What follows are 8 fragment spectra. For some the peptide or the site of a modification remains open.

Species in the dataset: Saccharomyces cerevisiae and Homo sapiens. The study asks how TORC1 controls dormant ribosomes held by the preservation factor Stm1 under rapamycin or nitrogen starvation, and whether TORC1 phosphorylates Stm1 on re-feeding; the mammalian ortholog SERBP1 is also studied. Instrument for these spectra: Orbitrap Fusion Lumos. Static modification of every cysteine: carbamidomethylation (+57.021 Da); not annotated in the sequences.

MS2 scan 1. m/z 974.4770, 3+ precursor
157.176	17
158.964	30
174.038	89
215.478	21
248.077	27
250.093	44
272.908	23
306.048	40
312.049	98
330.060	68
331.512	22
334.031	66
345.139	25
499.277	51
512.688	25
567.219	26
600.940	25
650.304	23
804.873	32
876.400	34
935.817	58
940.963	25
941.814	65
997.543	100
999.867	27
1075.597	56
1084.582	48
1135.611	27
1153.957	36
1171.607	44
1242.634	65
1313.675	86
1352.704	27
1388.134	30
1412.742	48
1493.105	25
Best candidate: unknown

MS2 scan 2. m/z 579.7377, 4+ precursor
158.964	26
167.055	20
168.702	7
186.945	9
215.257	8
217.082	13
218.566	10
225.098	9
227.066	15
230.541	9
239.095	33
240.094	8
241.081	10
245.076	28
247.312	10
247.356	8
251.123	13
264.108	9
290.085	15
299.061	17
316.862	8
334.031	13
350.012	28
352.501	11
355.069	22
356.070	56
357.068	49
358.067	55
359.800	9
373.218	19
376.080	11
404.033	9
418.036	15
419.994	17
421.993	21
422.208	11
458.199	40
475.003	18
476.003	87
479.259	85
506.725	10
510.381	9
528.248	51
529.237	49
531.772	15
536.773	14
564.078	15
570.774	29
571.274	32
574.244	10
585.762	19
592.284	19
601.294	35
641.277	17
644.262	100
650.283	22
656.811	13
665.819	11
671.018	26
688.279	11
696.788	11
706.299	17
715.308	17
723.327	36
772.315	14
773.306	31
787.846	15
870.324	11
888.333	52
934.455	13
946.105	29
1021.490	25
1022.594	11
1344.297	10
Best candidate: no reliable match

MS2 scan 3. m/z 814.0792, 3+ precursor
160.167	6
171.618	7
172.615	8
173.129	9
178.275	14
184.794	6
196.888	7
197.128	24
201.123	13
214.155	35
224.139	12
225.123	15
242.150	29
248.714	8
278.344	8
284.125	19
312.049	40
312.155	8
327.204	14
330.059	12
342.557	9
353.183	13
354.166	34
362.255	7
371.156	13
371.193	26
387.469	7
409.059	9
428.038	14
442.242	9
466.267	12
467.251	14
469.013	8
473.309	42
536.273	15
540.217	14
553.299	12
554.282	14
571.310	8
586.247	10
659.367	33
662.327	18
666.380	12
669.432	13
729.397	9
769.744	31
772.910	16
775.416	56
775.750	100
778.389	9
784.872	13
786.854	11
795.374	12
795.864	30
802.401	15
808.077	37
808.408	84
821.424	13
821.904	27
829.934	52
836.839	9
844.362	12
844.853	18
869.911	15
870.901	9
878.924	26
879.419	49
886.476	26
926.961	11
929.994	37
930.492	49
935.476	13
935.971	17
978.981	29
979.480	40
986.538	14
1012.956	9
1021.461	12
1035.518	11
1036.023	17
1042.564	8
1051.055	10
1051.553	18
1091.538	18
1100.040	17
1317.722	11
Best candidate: no reliable match

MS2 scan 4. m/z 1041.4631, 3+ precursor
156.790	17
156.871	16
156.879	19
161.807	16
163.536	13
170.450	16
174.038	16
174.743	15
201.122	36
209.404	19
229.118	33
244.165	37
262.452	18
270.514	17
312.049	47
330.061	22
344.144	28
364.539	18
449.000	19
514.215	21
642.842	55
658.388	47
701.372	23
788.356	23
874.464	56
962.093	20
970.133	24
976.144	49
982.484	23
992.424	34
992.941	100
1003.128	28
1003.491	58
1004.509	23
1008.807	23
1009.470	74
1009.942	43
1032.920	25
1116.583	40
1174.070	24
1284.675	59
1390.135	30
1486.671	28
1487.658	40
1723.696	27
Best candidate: no peptide assigned

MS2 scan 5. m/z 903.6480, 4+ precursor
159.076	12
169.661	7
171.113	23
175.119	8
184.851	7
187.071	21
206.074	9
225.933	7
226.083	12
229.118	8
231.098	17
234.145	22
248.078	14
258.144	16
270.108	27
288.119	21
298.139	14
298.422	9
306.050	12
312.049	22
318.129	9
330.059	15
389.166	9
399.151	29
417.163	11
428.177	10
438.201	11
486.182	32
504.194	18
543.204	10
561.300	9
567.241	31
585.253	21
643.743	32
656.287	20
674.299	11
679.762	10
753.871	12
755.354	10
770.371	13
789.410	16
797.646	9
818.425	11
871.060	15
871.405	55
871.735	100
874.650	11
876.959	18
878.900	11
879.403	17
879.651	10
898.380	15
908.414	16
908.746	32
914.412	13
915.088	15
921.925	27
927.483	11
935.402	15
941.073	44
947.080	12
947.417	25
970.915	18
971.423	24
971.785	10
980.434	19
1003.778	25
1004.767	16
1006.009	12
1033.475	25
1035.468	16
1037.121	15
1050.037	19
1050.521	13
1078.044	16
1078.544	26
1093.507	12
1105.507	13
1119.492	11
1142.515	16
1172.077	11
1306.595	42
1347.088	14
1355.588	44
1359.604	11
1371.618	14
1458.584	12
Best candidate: DATESVAVEPSNEDVKPEEKGS[Phospho]EAEDDINNVSK 99%
Elemental formula: C144H232N39O67P
Monoisotopic mass: 3610.5683 Da
Cleavages seen: 13 of 32
Ions assigned:
- 159.076: a2
- 171.113: int. VA
- 187.071: b2
- 229.118: int. VE
- 231.098: int. TE
- 234.145: y2
- 258.144: int. EK
- 270.108: b3-H2O
- 288.119: b3
- 318.129: int. TES
- 389.166: a4
- 399.151: b4-H2O
- 417.163: b4
- 428.177: int. EPSN
- 486.182: b5-H2O
- 504.194: b5
- 543.204: int. PSNED
- 561.300: y5
- 585.253: b6-H2O
- 656.287: b7-H2O
- 674.299: b7
- 755.354: b8-H2O
- 789.410: y7
- 921.925: y17-H3PO4++
- 947.080: y25+++
- 947.417: y25+++ 13C
- 970.915: y17++
- 971.423: y17++ 13C
- 1003.778: y27+++
- 1033.475: y9
- 1142.515: y31+++
- 1306.595: y24-H3PO4++
- 1347.088: y24-NH3++
- 1355.588: y24++
- 1359.604: y13-H3PO4

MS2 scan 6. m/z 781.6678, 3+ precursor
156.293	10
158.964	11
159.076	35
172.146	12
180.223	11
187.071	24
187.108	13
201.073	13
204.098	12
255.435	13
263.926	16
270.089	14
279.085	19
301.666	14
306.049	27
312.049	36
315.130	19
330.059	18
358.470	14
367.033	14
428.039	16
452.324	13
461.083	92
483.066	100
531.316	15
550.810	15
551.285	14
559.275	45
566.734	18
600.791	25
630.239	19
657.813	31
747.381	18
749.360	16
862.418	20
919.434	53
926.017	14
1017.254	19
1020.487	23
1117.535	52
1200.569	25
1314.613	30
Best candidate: DAQGEESTINT[Phospho]PTGDESGEVVK 90%; DAQGEES[Phospho]TINTPTGDESGEVVK 5%
Elemental formula: C91H148N25O45P
Monoisotopic mass: 2341.9799 Da
Cleavages seen: 9 of 21
Ions assigned for the first candidate:
- 159.076: a2
- 187.071: b2
- 315.130: b3
- 531.316: y5
- 559.275: y11++
- 600.791: y12-H3PO4++
- 630.239: b6
- 657.813: y13-H3PO4++
- 747.381: y7
- 862.418: y8
- 919.434: y9
- 1020.487: y10
- 1117.535: y11
- 1200.569: y12-H3PO4
- 1314.613: y13-H3PO4

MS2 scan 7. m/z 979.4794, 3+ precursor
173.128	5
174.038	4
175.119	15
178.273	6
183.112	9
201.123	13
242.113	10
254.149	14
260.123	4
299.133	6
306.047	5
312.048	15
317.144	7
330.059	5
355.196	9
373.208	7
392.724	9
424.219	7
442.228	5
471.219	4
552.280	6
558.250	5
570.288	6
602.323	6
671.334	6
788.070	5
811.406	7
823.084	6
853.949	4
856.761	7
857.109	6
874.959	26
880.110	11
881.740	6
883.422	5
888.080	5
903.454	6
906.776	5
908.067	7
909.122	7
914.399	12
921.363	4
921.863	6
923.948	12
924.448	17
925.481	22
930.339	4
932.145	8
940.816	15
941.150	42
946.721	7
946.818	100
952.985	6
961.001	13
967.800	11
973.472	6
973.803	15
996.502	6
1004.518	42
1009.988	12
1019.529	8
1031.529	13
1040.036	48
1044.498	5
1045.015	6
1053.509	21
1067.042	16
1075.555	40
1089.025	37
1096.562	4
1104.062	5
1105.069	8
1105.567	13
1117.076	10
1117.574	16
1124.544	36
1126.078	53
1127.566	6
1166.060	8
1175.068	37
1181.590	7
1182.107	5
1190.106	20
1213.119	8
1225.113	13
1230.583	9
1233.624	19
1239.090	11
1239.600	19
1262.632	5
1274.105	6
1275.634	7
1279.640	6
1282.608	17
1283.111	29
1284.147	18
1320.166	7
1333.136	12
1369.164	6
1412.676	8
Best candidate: no reliable match

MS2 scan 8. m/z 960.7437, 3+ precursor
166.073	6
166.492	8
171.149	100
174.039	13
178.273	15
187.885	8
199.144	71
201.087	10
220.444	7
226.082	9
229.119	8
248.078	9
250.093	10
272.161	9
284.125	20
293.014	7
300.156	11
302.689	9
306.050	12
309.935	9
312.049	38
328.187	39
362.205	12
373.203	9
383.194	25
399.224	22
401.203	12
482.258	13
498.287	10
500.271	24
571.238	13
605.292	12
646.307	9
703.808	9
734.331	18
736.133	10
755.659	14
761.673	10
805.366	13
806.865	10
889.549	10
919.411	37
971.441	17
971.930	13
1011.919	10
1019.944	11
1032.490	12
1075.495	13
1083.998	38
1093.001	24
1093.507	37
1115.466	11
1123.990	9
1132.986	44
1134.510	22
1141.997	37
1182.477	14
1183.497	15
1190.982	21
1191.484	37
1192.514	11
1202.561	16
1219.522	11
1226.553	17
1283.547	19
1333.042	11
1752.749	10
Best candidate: VVEATPEDGTASS[Phospho]QKS[Phospho]TINAENENTK 35%; VVEATPEDGTAS[Phospho]SQKS[Phospho]TINAENENTK 30%; VVEATPEDGT[Phospho]ASSQKS[Phospho]TINAENENTK 15%; VVEATPEDGTASS[Phospho]QKST[Phospho]INAENENTK 5%
Ions assigned for the first candidate:
- 171.149: a2
- 199.144: b2
- 201.087: int. EA
- 229.119: int. VE
- 300.156: int. VEA
- 328.187: b3
- 362.205: y3
- 399.224: b4
- 401.203: int. VEAT
- 482.258: b5-H2O
- 500.271: b5
- 571.238: int. PEDGTA
- 605.292: y5
- 734.331: y6
- 805.366: y7
- 919.411: y8
- 1032.490: y9
- 1141.997: y21-H3PO4++
- 1182.477: y21-NH3++
- 1190.982: y21++
- 1191.484: y21++ 13C
- 1192.514: y22-H3PO4++
- 1202.561: y11-H3PO4
- 1226.553: b13-H3PO4
- 1333.042: y24-NH3++